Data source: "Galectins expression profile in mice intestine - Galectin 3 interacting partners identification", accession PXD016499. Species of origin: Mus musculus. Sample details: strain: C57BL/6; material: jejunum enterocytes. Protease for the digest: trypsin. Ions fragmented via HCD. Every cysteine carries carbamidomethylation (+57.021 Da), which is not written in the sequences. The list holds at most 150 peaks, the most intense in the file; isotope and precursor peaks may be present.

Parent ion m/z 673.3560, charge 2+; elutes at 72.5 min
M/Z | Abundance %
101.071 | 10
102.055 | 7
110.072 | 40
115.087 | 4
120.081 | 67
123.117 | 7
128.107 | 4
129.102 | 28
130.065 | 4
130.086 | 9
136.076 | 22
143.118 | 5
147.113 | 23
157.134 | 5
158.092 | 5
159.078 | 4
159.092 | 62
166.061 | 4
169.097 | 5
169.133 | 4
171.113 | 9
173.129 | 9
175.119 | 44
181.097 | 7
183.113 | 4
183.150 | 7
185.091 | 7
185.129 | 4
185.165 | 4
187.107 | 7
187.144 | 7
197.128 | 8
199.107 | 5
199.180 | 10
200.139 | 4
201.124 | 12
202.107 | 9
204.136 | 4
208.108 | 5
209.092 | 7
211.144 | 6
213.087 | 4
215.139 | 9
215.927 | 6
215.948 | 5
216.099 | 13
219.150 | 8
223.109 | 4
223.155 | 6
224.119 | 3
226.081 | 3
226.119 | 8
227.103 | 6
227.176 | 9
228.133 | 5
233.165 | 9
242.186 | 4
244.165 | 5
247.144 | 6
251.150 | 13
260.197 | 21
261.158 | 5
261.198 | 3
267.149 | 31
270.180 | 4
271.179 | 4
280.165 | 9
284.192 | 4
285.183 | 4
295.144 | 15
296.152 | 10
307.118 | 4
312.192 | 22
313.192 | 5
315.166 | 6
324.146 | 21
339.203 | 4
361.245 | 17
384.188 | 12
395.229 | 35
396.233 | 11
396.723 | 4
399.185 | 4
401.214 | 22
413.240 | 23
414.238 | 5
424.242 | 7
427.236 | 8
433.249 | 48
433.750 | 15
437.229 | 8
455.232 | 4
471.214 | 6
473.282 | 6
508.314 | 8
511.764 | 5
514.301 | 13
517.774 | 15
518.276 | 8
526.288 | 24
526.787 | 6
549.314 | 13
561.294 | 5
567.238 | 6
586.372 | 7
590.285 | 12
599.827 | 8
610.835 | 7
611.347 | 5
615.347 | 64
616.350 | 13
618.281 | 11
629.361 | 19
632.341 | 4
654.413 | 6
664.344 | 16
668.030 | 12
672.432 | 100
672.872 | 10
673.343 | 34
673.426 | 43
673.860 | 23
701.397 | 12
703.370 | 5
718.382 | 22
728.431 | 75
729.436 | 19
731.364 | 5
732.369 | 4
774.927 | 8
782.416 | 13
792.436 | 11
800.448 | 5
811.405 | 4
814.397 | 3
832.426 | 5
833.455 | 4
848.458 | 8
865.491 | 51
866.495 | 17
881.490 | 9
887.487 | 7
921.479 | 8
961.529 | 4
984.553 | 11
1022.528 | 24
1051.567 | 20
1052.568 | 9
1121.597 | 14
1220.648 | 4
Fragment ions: 728.431 [y6], 120.081 [immonium F], 615.347 [y5], 159.092 [immonium W], 865.491 [y7], 433.249 [y7++], 175.119 [y1], 110.072 [immonium H], 267.149 [a2], 526.288 [y8++], 312.192 [internal TLP], 401.214 [y3], 324.146 [internal WH], 1051.567 [y8], 729.436 [y6 iso1], 866.495 [y7 iso1], 664.344 [precursor-H2O++], 433.750 [y7++ iso1], 295.144 [b2], 517.774 [y8-NH3++], 251.150 [internal HL], 514.301 [y4], 616.350 [y5 iso1], 384.188 [y3-NH3], 590.285 [a4], 618.281 [b4], 296.152 [internal WH-CO], 215.139 [internal LT], 1052.568 [y8 iso1], 197.128 [internal LT-H2O], 599.827 [y9++], 848.458 [y7-NH3], 518.276 [y8-NH3++ iso1], 437.229 [internal WHL], 183.150 [internal LP-CO], 102.055 [immonium E], 209.092 [internal PE-H2O], 187.144 [internal LT-CO], 424.242 [y7-H2O++], 526.787 [y8++ iso1], 471.214 [internal FWH], 223.155 [internal HL-CO], 211.144 [internal LP], 227.103 [internal PE], 199.107 [internal PE-CO], 731.364 [b5], 703.370 [a5], 158.092 [y1-NH3], 732.369 [b5 iso1], 814.397 [b6-H2O]
Peptide call: FFWHLTLPER
ID confidence: 0.99
Modified residues: none
Calculated monoisotopic mass: 1344.6979 Da
Precursor error: -0.3 ppm
Share of listed intensity explained: 48%
Bonds covered: 8 of 9
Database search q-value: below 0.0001
Protein: Caspase-6 (Casp6, O08738)